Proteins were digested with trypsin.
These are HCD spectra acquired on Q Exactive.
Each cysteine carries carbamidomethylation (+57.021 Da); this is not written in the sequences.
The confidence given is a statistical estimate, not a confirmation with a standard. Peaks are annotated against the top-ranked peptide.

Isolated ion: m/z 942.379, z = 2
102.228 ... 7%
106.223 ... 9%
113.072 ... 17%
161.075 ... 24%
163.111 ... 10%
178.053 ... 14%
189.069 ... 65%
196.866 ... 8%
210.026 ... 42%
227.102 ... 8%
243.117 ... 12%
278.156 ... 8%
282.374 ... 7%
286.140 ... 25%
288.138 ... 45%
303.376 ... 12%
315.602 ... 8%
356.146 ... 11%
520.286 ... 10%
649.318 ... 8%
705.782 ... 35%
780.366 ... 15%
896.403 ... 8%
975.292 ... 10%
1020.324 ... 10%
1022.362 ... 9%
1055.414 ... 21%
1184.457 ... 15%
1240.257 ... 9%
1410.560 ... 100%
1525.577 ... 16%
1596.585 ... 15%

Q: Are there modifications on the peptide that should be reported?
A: None.

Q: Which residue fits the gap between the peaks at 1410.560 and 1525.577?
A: The residue mass of aspartate (D) is 115.027, which matches the gap of 115.017.

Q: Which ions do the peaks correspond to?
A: 161.075: a2, 189.069: b2, 227.102: int PE, 278.156: y2, 286.140: int VAD, 288.138: b3, 356.146: int PEE, 520.286: y4, 649.318: y5, 705.782: y11 2+, 780.366: y6, 1055.414: y8, 1184.457: y9, 1410.560: y11, 1525.577: y12

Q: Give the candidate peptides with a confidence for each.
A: GMVADPEECDMEELMK
Probability correct: 0.99

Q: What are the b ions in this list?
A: b2 and b3.

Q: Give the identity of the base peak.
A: It is y11 at m/z 1410.560: the last 11 residues (PEECDMEELMK), charge 1+.

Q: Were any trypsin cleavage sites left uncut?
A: No site was missed.

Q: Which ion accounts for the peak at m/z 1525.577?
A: The peak at m/z 1525.577 is y12: the last 12 residues (DPEECDMEELMK), charge 1+.